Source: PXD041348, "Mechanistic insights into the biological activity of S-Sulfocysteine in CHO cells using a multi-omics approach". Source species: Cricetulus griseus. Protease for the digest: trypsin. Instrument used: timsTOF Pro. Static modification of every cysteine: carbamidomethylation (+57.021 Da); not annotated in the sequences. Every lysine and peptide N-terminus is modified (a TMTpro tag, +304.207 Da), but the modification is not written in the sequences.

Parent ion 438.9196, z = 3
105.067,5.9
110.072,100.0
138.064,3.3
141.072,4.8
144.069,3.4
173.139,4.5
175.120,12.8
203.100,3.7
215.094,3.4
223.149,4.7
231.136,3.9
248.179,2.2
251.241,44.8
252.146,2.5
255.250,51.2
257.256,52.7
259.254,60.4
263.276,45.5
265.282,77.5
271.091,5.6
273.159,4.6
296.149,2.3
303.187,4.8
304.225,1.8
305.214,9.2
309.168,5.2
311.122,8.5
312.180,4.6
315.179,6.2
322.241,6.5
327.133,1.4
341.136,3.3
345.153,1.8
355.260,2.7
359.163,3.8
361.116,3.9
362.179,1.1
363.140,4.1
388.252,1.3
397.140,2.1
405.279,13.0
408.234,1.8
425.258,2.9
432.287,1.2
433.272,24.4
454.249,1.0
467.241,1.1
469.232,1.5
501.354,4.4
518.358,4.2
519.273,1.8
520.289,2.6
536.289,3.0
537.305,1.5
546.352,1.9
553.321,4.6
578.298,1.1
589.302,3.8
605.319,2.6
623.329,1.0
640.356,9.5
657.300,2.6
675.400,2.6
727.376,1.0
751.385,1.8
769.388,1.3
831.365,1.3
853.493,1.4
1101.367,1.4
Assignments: 175.120 = y1+ +R, 312.180 = y2+ +H, 425.258 = y3+ +L, 553.321 = y4+ +Q, 640.356 = y5+ +S, 769.388 = y6+ +E, 433.272 = b1+ +Q, 546.352 = b2+ +L, 675.400 = b3+ +E, 408.234 = y3-NH3+, 536.289 = y4-NH3+, 623.329 = y5-NH3+, 751.385 = y6-H2O+, 405.279 = a1+, 518.358 = a2+, 110.072 = immonium H, 305.214 = cleaved tag
Best hit: QLESQLHR - 0.99
Calculated mass: 1313.7376 Da
Precursor mass error: -0.5 ppm
Intensity explained: 29%
Cleavages seen: 7 of 7
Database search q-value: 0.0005
Order not fixed by the main ion series: none